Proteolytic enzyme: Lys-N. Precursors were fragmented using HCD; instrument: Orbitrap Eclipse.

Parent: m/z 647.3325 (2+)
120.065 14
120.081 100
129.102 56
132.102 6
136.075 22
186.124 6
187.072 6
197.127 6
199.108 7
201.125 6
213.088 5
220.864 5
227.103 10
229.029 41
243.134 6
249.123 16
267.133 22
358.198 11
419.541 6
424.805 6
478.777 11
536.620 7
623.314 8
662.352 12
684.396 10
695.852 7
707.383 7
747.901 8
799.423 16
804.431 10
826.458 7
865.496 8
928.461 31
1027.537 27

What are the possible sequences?
- KELEALDEVFT (confidence 0.99)

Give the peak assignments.
120.065 -> y1 | 267.133 -> y2 | 684.396 -> b6 | 799.423 -> b7 | 928.461 -> b8 | 1027.537 -> b9 | 249.123 -> y2-H2O | 243.134 -> internal EL | 120.081 -> F immonium

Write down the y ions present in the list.
y1 and y2.